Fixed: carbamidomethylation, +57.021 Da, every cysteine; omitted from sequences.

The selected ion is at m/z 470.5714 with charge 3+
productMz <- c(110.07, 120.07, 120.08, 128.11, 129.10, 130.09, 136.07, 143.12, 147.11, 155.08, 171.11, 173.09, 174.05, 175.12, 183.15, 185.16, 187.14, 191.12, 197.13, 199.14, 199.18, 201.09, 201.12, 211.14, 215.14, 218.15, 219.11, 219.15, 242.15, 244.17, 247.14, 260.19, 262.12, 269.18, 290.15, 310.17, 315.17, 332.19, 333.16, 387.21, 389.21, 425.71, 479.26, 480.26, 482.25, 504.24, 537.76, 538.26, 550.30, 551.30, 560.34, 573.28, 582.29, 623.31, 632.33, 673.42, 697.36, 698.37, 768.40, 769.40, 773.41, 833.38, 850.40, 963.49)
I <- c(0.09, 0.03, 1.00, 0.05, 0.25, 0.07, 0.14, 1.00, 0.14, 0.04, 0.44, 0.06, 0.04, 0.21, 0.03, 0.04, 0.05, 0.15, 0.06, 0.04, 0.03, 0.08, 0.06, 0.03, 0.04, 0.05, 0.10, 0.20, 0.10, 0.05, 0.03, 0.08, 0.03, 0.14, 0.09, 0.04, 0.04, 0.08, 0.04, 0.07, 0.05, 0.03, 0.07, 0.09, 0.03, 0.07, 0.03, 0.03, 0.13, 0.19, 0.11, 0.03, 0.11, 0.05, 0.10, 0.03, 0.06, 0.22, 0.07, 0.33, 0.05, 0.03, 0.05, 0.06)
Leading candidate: FVAELW[+31.9898]KDVDR (prob. 90%)
Formula: C64H96N16O20
Calculated monoisotopic mass: 1408.6987 Da
Mass error: -4.5 ppm
Bond coverage: 8 of 10
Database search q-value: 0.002
Protein match: Myosin-10 (MYH10, P35580)
Taxon: Homo sapiens
Precursor neutral mass: 1408.692 Da
Order not shown by the fragments: F1-V2, A3-E4
Ions assigned:
- 120.08: Imm-F
- 175.12: y1
- 219.15: a2
- 247.14: b2
- 290.15: y2
- 389.21: y3
- 425.71: y6++
- 482.25: y7++
- 504.24: y4
- 537.76: y8-H2O++
- 538.26: y8-NH3++
- 573.28: y9-H2O++
- 582.29: y9++
- 623.31: y10-NH3++
- 632.33: y5
- 833.38: y6-NH3
- 850.40: y6
- 963.49: y7

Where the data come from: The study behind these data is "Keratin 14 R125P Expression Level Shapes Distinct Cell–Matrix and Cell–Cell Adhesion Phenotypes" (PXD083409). The biological source of the sample is Homo sapiens. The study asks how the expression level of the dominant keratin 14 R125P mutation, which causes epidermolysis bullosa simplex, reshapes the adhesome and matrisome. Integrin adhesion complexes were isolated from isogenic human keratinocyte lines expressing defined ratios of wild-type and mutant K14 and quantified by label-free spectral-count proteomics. Experimental condition: material: integrin adhesion complexes from keratinocytes; time: 72 h culture; extract: DTBP-crosslinked integrin adhesion complex isolation, in-gel trypsin digestion. Proteins were cut into peptides with trypsin. The data come from Q Exactive HF.